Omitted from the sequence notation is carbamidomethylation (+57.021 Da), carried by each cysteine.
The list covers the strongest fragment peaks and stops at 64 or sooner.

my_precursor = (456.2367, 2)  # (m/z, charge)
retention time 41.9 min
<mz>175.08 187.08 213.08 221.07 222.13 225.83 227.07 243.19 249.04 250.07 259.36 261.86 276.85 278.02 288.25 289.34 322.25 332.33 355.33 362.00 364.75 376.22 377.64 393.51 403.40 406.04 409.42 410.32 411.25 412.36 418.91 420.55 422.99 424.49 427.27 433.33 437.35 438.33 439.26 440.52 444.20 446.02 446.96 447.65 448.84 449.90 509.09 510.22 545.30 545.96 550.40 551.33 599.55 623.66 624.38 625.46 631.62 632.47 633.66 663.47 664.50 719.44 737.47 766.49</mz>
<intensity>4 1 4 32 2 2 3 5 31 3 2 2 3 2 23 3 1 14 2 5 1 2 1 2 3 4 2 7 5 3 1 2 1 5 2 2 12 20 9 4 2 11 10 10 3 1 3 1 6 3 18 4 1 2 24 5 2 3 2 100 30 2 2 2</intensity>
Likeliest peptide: TFLM[+15.9949]DLR
Assignment confidence: secure, 99%
Not ruled out: none close
Mods: oxidation on M4 | Calculated mass: 910.4582 Da | Backbone bonds with an ion: 5 of 6 | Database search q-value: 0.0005 | Measured neutral mass: 910.459 Da | Residues whose order the peaks leave open: T1-F2
Explained peaks:
y1	175.08
a2	221.07
b2	249.04
y2	288.25
y5^2	332.33
y3	403.40
y4	550.40
y4+i	551.33
b5	624.38
b5+i	625.46
y5	663.47
y5+i	664.50
b6	737.47

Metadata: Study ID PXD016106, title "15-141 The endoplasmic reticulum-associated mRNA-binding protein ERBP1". Derived from Trypanosoma brucei. Tandem affinity purification of TAP-ERBP1 (IgG sepharose, TEV cleavage, calmodulin column, EGTA elution) from bloodstream-form T. brucei; co-purifying proteins analysed by LC-MS on an LTQ Orbitrap; label-free quantification. Sample conditions: material: bloodstream-form cells, affinity-purified protein complexes; extract: tandem affinity purification eluate. Protease: trypsin. Instrument: LTQ Orbitrap, CID. Fragments were measured at unit resolution, so match them within 0.5 m/z.